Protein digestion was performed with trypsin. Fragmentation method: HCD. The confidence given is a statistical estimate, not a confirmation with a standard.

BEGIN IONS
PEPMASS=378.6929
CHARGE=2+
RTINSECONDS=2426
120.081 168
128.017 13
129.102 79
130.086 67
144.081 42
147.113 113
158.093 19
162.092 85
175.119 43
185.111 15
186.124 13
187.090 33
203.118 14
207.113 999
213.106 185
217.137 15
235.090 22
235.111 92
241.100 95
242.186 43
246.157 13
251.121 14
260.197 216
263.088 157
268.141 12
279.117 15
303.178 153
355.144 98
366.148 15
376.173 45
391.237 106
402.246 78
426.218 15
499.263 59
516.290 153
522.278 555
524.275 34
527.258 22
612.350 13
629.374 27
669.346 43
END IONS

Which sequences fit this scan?
1. SFMMLK (good)
2. SFMMIK (speculative)
Mass alone cannot separate the I and L versions.

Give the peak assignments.
207.113 a(2), 522.278 y(4), 260.197 y(2), 120.081 Imm-F, 263.088 internal MM, 147.113 y(1), 391.237 y(3), 129.102 y(1)-H2O, 130.086 y(1)-NH3, 376.173 internal MML, 242.186 y(2)-H2O, 669.346 y(5), 279.117 internal FM, 366.148 b(3), 251.121 internal FM-CO